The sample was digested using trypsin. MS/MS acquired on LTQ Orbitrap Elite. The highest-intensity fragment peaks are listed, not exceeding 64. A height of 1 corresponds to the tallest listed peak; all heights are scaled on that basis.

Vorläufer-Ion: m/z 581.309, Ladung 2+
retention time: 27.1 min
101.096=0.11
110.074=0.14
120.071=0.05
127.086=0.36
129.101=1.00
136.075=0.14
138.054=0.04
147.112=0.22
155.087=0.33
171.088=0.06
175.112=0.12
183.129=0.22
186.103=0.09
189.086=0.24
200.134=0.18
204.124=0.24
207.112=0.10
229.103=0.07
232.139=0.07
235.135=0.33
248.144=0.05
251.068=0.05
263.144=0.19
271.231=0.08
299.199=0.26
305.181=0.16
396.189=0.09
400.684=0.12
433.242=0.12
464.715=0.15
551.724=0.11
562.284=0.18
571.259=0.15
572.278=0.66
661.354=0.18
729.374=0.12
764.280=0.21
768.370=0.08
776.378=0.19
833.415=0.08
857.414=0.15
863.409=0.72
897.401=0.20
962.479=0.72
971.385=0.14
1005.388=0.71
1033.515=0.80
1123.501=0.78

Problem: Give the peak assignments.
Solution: y1 +K (147.112) | y3 +TG (305.181) | y4 +Q (433.242) | y5 +E (562.284) | y6 +V (661.354) | y7 +D (776.378) | y8 +S (863.409) | y9 +V (962.479) | y10 +A (1033.515) | b7 (729.374) | y1-H2O (129.101)

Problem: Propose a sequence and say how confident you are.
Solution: KAVSDVEQTGK
Estimated confidence: 0.99

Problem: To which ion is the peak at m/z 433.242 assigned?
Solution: The peak at m/z 433.242 belongs to y4, i.e. the last 4 residues (QTGK), charge 1+.

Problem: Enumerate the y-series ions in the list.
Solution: y1, y3, y4, y5, y6, y7, y8, y9 and y10.

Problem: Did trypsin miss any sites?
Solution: Count: 1. Location: after K1.

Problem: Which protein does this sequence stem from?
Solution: rRNA adenine N(6)-methyltransferase (HPBE_LOCUS10065, A0A3P7Z0H5), residues 101 to 111.